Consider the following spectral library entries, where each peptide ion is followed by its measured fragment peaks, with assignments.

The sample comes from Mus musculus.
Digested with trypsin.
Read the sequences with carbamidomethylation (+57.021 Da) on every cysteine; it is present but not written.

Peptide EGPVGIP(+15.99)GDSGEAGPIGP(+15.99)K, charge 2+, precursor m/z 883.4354
(116.0706; 0.02)
(129.1019; 0.03) = y1-H2O
(136.0758; 0.07)
(143.1175; 0.03) = GI-CO internal
(147.1122; 0.03) = y1
(155.0810; 0.05) = GP internal
(169.1334; 0.16) = PV-CO internal
(171.1126; 0.03) = GI internal
(197.1272; 0.03) = PV internal
(226.1544; 0.03)
(242.1490; 0.03) = y2-H2O
(254.1493; 0.11) = GPV internal
(260.1594; 0.03) = y2
(266.1142; 0.08) = b3-H2O
(271.1765; 0.03)
(284.1235; 0.05) = b3
(286.1031; 0.03) = P(+15.99)GD internal
(299.1700; 0.02) = y3-H2O
(307.1422; 0.02)
(311.1711; 0.03) = GPVG internal
(317.1815; 0.07) = y3
(337.1866; 0.23)
(339.2378; 0.07)
(355.1975; 0.11) = a4
(365.1813; 0.13) = b4-H2O
(367.2350; 0.03) = PVGI internal
(383.1901; 0.03) = b4
(394.2064; 0.05)
(396.2590; 0.04)
(405.2473; 0.02)
(411.2236; 0.03)
(412.2182; 0.04) = y9-H2O++
(422.2025; 0.39) = b5-H2O
(423.2608; 0.04)
(424.2549; 0.03)
(438.2710; 0.03)
(440.2129; 0.17) = b5
(450.2706; 0.02)
(451.2558; 0.06)
(452.7308; 0.02)
(507.2911; 0.04)
(508.2749; 0.03)
(525.3029; 0.13) = a6
(527.3187; 0.09) = y5
(535.2850; 0.04) = b6-H2O
(553.2987; 0.18) = b6
(559.2002; 0.03) = P(+15.99)GDSGE internal
(584.3413; 0.12) = y6
(607.2879; 0.07) = y13++
(630.2376; 0.03)
(655.3759; 0.09) = y7
(687.2571; 0.03)
(841.4275; 0.03) = y9
(869.3966; 0.05)
(897.3922; 0.10)
(904.4646; 0.06)
(928.4675; 0.09) = y10
(954.4034; 0.06)
(1043.4840; 0.03) = y11
(1100.5101; 0.04) = y12
(1195.5558; 0.07) = y13-H2O
(1213.5677; 1.00) = y13
(1326.6613; 0.02) = y14
(1383.6639; 0.11) = y15
Match probability: 90%

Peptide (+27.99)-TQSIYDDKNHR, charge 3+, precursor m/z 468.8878
(101.0713; 0.19) = immonium Q
(102.0552; 0.18) = a1
(110.0716; 0.54) = immonium H
(112.0396; 0.14)
(119.0818; 0.09)
(120.0809; 0.19)
(129.0659; 0.38)
(129.1023; 1.00)
(130.0500; 0.15) = b1
(130.0864; 0.33)
(136.0756; 0.84) = immonium Y
(147.0764; 0.21)
(147.1128; 0.49)
(158.0922; 0.09) = y1-NH3
(173.1285; 0.67) = SI-CO internal
(175.1190; 0.61) = y1
(181.0968; 0.23)
(196.0714; 0.27)
(201.1233; 0.23) = SI internal
(212.1030; 0.10)
(222.0870; 0.08)
(226.1186; 0.10)
(230.1132; 0.09) = a2
(240.0974; 0.21) = b2-H2O
(241.9972; 0.11)
(245.0965; 0.09)
(249.1592; 0.10)
(258.1080; 0.20) = b2
(277.6618; 0.20) = y4++
(279.0975; 0.08) = YD internal
(312.1784; 0.19) = y2
(327.1302; 0.17) = b3-H2O
(335.1746; 0.49) = y5++
(374.6744; 0.08)
(392.6884; 0.30) = y6++
(420.1959; 0.12)
(426.2203; 0.32) = y3
(429.2028; 0.13)
(432.2197; 0.38)
(436.7289; 0.30)
(442.5348; 0.08)
(448.2067; 0.10)
(451.2097; 0.08)
(465.2140; 0.08) = y7-H2O++
(465.7081; 0.09) = y7-NH3++
(474.2195; 1.00) = y7++
(494.2625; 0.09)
(530.7631; 0.26) = y8++
(554.3153; 0.29) = y4
(565.2729; 0.08) = y9-H2O++
(574.2775; 0.53) = y9++
(591.3155; 0.29)
(607.2854; 0.12)
(620.7872; 0.08)
(629.7945; 0.26) = y10-NH3++
(669.3424; 0.28) = y5
(692.3584; 0.08)
(784.3690; 0.39) = y6
(789.4100; 0.08)
(790.4041; 0.08)
(799.3715; 0.15)
(808.4328; 0.11)
(863.4383; 0.17)
(947.4328; 0.54) = y7
Match probability: 85%